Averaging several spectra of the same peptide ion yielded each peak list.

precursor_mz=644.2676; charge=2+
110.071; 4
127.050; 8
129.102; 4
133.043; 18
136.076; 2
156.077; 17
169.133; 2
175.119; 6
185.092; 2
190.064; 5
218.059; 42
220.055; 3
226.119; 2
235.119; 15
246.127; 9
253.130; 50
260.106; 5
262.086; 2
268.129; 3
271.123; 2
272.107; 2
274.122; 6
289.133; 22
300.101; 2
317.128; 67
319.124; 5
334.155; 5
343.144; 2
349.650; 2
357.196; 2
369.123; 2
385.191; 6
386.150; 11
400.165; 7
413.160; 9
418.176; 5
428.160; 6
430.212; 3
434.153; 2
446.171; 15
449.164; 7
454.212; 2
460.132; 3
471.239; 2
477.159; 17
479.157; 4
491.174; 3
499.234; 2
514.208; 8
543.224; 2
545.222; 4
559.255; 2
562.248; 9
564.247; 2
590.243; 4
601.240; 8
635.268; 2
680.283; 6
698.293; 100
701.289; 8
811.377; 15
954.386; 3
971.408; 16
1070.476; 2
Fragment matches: y1 = 156.08; y2 = 253.13; y3 = 413.16; y4 = 514.21; y5 = 601.24; y6 = 698.29; y6^2 = 349.65; y7 = 811.38; y8 = 971.41; y9 = 1070.48; y10^2 = 564.25; b2 = 218.06; b3 = 317.13; b4 = 477.16; b5 = 590.24; y2-H2O = 235.12; y6-H2O = 680.28; a1 = 133.04; a2 = 190.06; a3 = 289.13; a4 = 449.16; a5 = 562.25; parent-H2O^2 = 635.27; PS internal = 185.09; C[Carbamidomethyl]L-CO internal = 246.13; VC[Carbamidomethyl] internal = 260.11; TC[Carbamidomethyl] internal = 262.09; C[Carbamidomethyl]L internal = 274.12; GVC[Carbamidomethyl]L internal = 430.21; PSTC[Carbamidomethyl] internal = 446.17; PSTC[Carbamidomethyl]P internal = 543.22; Imm-H = 110.07
Hits: {"C[Carbamidomethyl]GVC[Carbamidomethyl]LPSTC[Carbamidomethyl]PH": "99%"}
Modified residues: carbamidomethylation on C1, carbamidomethylation on C4 and carbamidomethylation on C9 | Monoisotopic mass: 1286.5206 Da | Intensity explained: 80% | Bond coverage: 10 of 10 | Order taken from the database: none

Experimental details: Sample source (organism): Homo sapiens. Precursor fragmentation: HCD.